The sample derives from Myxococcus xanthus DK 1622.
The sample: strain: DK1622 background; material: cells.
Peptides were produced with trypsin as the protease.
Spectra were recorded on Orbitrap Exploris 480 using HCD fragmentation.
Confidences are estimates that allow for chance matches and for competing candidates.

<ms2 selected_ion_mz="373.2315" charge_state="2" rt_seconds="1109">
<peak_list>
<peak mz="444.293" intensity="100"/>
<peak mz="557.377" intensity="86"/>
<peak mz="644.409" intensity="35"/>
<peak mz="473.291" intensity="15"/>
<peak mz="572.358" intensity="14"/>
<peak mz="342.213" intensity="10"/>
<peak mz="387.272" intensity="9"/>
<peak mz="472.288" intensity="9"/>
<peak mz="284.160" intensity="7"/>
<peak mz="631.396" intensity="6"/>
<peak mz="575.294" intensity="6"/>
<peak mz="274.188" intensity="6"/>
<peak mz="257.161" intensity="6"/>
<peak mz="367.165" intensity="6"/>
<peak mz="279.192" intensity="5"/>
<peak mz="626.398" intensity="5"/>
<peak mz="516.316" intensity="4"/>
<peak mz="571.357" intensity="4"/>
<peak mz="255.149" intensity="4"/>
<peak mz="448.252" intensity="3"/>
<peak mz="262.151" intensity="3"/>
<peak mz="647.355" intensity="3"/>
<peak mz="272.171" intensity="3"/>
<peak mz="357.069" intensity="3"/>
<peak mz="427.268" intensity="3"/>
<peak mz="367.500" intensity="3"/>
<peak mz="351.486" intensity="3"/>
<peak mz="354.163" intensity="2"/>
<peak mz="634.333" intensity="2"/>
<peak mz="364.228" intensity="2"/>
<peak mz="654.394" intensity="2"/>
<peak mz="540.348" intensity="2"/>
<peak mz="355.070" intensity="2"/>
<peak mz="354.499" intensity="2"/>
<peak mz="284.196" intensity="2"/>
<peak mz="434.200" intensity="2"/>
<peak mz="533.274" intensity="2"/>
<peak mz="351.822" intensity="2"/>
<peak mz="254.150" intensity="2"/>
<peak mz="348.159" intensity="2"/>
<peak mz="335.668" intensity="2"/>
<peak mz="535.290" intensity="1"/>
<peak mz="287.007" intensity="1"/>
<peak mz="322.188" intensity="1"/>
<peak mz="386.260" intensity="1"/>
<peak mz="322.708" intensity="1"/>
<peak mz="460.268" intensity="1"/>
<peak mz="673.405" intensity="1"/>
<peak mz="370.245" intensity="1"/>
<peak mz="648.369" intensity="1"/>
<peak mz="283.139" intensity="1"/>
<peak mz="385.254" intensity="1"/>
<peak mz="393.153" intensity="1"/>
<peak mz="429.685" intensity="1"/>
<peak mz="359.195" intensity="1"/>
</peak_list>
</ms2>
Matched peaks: 274.188 [y2 +VR] | 387.272 [y3 +L] | 444.293 [y4 +G] | 557.377 [y5 +L] | 279.192 [y5²⁺] | 644.409 [y6 +S] | 322.708 [y6²⁺] | 359.195 [b4] | 257.161 [y2-NH3] | 370.245 [y3-NH3] | 427.268 [y4-NH3] | 540.348 [y5-NH3] | 626.398 [y6-H2O] | 284.160 [b3-H2O] | 364.228 [precursor-H2O²⁺] | 284.196 [LGL internal]
Peptide matches:
* TSLGLVR	0.99
Elemental formula: C32H60N10O10; Calculated monoisotopic mass: 744.4494 Da; Bonds covered: 5 of 6; Measured neutral mass: 744.448 Da